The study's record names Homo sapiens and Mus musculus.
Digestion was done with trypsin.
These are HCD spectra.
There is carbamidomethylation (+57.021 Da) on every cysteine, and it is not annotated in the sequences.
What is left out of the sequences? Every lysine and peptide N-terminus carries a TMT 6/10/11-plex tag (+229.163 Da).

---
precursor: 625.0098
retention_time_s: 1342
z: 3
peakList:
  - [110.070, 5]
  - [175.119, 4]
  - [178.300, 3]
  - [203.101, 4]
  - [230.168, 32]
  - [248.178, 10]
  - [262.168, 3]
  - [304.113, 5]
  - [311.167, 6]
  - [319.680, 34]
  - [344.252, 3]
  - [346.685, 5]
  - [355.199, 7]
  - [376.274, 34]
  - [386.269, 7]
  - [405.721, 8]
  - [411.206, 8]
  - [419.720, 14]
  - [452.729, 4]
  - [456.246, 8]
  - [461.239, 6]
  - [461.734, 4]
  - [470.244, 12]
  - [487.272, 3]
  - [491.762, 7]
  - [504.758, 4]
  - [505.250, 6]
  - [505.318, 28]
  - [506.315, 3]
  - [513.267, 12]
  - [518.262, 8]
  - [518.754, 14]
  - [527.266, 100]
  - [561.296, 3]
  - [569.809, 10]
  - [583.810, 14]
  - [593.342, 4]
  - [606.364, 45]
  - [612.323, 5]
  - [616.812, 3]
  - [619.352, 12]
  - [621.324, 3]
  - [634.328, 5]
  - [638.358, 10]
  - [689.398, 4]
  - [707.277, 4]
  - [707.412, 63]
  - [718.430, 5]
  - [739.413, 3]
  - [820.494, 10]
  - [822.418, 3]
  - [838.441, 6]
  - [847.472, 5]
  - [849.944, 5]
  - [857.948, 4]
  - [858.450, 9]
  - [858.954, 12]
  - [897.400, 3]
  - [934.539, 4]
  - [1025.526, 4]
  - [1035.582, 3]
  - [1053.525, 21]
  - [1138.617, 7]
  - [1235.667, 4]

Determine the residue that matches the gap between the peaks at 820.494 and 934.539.
With a residue mass of 114.043, asparagine (N) matches the gap of 114.045.

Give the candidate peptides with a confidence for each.
RHDAETNITTEK
Confidence: 99%

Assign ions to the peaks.
376.274 [y1]; 505.318 [y2]; 606.364 [y3]; 707.412 [y4]; 820.494 [y5]; 934.539 [y6]; 1035.582 [y7]; 1235.667 [y9]; 386.269 [b1]; 262.168 [b2++]; 638.358 [b3]; 319.680 [b3++]; 355.199 [b4++]; 838.441 [b5]; 419.720 [b5++]; 470.244 [b6++]; 1053.525 [b7]; 527.266 [b7++]; 583.810 [b8++]; 634.328 [b9++]; 689.398 [y4-H2O]; 621.324 [b3-NH3]; 311.167 [b3-NH3++]; 346.685 [b4-NH3++]; 411.206 [b5-NH3++]; 461.239 [b6-H2O++]; 461.734 [b6-NH3++]; 518.262 [b7-H2O++]; 518.754 [b7-NH3++]; 1025.526 [a7]; 203.101 [internal TT]; 110.070 [imm. H]; 230.168 [whole tag]

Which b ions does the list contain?
b1, b2, b3, b4, b5, b6, b7, b8 and b9.

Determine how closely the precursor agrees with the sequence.
The theoretical m/z is 625.0108, which gives an error of -1.7 ppm.